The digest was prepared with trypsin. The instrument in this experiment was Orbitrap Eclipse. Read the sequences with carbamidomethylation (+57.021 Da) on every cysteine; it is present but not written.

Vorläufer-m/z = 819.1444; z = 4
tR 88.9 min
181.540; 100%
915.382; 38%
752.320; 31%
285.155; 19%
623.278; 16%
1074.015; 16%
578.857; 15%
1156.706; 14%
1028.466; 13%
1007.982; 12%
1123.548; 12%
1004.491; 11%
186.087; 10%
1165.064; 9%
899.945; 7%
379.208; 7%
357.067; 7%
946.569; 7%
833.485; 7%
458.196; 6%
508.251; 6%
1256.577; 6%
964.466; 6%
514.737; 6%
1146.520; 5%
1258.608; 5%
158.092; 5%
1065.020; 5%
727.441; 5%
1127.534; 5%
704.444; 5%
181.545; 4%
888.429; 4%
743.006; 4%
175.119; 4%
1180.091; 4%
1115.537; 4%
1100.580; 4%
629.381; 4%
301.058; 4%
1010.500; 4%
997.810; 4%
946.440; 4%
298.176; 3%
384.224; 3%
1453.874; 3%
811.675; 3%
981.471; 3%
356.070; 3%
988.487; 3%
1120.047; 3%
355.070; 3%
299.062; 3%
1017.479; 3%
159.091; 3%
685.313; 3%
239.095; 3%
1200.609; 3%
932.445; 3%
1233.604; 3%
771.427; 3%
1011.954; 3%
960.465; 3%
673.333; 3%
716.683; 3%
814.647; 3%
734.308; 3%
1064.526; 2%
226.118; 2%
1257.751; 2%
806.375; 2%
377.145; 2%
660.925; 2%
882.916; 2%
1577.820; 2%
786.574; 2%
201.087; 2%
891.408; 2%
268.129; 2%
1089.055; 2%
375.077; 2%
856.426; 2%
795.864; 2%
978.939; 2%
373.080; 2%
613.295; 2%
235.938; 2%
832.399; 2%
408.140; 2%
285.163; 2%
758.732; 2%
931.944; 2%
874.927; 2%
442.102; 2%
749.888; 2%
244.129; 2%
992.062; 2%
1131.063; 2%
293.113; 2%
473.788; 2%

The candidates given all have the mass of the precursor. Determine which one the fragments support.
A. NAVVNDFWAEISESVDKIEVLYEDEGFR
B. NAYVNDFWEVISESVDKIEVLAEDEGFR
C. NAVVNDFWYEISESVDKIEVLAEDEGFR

A, namely NAVVNDFWAEISESVDKIEVLYEDEGFR. Matched b and y ion counts: 26 for A, 7 for B and 11 for C.

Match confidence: firm, 99%
Ion assignments: y1 (175.119) | y3 (379.208) | y4 (508.251) | y5 (623.278) | y6 (752.320) | y7 (915.382) | y7++ (458.196) | y8 (1028.466) | y8++ (514.737) | y9 (1127.534) | y10 (1256.577) | y14++ (856.426) | y15++ (899.945) | y16++ (964.466) | y17++ (1007.982) | y18++ (1064.526) | b2 (186.087) | b3 (285.155) | b4 (384.224) | b6 (613.295) | b8 (946.440) | b9 (1017.479) | b10 (1146.520) | b19++ (1074.015) | b20++ (1123.548) | b21++ (1180.091) | y6-H2O (734.308) | y19-H2O++ (1120.047) | b3-NH3 (268.129) | b19-H2O++ (1065.020) | a2 (158.092) | parent-H2O++++ (814.647) | AE internal (201.087) | DK internal (244.129) | YE internal (293.113) | NDF internal (377.145) | YED internal (408.140) | imm. W (159.091)